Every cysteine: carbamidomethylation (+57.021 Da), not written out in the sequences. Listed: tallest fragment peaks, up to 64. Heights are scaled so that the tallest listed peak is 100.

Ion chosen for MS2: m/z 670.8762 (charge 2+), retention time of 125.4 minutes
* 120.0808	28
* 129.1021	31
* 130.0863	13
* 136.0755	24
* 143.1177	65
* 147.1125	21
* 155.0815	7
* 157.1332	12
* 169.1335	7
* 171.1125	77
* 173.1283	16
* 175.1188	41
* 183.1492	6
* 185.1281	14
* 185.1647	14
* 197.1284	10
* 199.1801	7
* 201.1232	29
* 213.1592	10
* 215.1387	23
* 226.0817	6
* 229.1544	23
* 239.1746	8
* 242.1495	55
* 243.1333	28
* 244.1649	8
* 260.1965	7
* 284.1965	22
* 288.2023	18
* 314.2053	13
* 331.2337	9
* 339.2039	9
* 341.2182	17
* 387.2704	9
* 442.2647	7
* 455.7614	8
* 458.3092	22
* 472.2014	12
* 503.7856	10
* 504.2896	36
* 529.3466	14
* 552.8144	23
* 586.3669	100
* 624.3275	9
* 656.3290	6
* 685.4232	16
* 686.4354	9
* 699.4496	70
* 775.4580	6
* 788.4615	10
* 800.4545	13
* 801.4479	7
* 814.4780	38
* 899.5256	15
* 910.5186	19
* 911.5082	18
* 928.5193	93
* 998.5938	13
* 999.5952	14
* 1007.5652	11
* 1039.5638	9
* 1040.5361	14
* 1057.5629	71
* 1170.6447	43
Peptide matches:
- AVLENN[Deamidated]LGAAVLR (confidence 0.99)
Modified residues: deamidation on N6
Molecular formula: C58H101N17O19
Mass error: -6.0 ppm
Matched intensity: 59%
Protein match: Methionine adenosyltransferase 2 subunit beta (MAT2B, Q9NZL9)
Residues: 169-181
Stretches of unproven order: A1-V2
Annotation: [(175.12, "y1"), (288.20, "y2"), (387.27, "y3"), (458.31, "y4"), (529.35, "y5"), (586.37, "y6"), (699.45, "y7"), (814.48, "y8"), (928.52, "y9"), (1057.56, "y10"), (1170.64, "y11"), (171.11, "b2"), (284.20, "b3"), (1040.54, "y10-NH3"), (143.12, "a2"), (185.16, "int(VL-CO)"), (213.16, "int(VL)"), (215.14, "int(LE-CO)"), (242.15, "int(LGA)"), (243.13, "int(LE)"), (472.20, "int(LENN[Deamidated])")]

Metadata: This sample is of Homo sapiens origin. Sample conditions: run type: fraction series; strain: HEK293; material: cells; dose: 250 µg peptide; fraction: 05. The digestion used trypsin. Fragmentation was done with HCD.